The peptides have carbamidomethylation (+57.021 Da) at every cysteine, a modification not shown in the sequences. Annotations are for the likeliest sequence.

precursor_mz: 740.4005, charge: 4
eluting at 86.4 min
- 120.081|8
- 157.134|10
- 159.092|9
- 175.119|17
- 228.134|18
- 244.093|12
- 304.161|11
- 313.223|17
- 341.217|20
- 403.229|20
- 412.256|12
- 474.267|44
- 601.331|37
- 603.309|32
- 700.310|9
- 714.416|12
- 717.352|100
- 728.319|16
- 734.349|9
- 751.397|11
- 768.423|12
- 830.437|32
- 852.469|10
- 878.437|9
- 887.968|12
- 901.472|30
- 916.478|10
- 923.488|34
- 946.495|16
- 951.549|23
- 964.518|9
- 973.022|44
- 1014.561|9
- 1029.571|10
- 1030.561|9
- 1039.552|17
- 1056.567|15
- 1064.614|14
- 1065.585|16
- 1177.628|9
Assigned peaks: 175.12 (y1 +R) | 304.16 (y2 +E) | 403.23 (y3 +V) | 474.27 (y4 +A) | 603.31 (y5 +E) | 717.35 (y6 +N) | 830.44 (y7 +I) | 901.47 (y8 +A) | 1014.56 (y9 +I) | 946.50 (y18²⁺) | 1039.55 (y20²⁺ +SV) | 228.13 (b3 +IGG) | 341.22 (b4 +I) | 768.42 (b8) | 887.97 (b18²⁺) | 923.49 (b19²⁺ +A) | 973.02 (b20²⁺ +V) | 1029.57 (b21²⁺ +I) | 751.40 (b8-NH3) | 1056.57 (b22-NH3²⁺) | 313.22 (a4) | 244.09 (int(NE)) | 412.26 (int(ILAN))
Sequence: IGGILANELSVDEAALHAAVIAINEAVER - high, 99%
Calculated mass: 2957.5822 Da
Neutral mass: 2957.573 Da

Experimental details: Biological source: Scophthalmus maximus. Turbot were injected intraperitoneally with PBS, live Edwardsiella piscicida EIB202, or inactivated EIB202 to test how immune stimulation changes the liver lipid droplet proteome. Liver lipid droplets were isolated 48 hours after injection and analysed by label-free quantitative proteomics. Experimental condition: material: liver lipid droplets; time: 48 hours post-injection; treatment: PBS injection (control). Proteolytic enzyme: trypsin. The peptide ions were fragmented by HCD; the mass spectrometer was Q Exactive HF.